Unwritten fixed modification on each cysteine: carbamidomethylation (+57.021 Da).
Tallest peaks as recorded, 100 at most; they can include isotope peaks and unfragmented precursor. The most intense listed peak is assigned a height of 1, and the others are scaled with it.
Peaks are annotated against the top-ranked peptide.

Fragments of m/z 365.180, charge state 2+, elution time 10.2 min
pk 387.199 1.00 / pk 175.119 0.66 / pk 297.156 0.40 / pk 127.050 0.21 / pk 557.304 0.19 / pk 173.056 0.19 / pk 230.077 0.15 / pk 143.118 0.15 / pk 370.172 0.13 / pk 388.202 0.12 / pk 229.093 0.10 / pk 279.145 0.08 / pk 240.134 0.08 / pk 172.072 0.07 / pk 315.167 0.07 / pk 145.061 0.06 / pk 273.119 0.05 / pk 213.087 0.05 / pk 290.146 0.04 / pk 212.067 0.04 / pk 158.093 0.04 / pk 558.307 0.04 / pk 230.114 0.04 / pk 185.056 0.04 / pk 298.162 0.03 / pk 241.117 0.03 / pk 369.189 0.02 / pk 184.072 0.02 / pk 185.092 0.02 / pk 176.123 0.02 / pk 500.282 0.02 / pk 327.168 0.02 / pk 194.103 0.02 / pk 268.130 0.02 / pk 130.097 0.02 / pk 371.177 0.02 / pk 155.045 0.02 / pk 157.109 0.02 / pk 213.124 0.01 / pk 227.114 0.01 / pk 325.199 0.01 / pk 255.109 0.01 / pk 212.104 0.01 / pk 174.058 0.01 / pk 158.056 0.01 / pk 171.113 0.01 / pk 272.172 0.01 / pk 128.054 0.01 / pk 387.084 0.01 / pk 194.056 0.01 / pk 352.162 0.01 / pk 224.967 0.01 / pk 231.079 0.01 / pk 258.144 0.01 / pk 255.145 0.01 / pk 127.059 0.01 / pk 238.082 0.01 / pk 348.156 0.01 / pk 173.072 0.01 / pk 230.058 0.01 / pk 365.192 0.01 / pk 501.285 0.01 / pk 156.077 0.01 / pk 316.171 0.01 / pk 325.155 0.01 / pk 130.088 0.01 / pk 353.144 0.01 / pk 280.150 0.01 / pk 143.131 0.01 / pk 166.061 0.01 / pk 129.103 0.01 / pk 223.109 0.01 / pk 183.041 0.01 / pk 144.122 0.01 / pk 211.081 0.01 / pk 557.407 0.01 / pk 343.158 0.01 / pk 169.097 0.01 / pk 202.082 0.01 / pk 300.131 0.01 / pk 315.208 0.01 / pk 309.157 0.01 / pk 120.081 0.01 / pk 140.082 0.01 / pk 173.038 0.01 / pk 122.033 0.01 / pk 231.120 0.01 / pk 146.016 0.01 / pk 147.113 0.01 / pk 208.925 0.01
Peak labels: {"175.12": "y1 +R", "290.15": "y2 +D", "387.20": "y3 +P", "500.28": "y4 +I", "557.30": "y5 +G", "173.06": "b2 +GD", "230.08": "b3 +G", "343.16": "b4 +I", "157.11": "y1-18", "158.09": "y1-17", "273.12": "y2-17", "369.19": "y3-18", "370.17": "y3-17", "155.05": "b2-18", "212.07": "b3-18", "145.06": "a2", "202.08": "a3", "315.17": "a4", "143.12": "int(GI-28)", "171.11": "int(GI)", "185.09": "int(PD-28)", "213.09": "int(PD)", "144.12": "int(GI-28) M+1", "174.06": "b2 M+1", "176.12": "y1 M+1", "231.08": "b3 M+1", "316.17": "a4 M+1", "371.18": "y3-17 M+1", "388.20": "y3 M+1", "501.29": "y4 M+1", "558.31": "y5 M+1"}
Best candidate: GDGIPDR
Assignment confidence: 99%
Mods: none | Chemical formula: C29H48N10O12 | Theoretical neutral mass: 728.3453 Da | Order not shown by the fragments: G1-D2

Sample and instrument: Taxon: Homo sapiens. Conditions of this sample: material: serum; clinical group: HLA-conferred type 1 diabetes risk. Proteolysis was carried out with trypsin. Tandem mass spectra were obtained on Q Exactive HF by means of HCD fragmentation.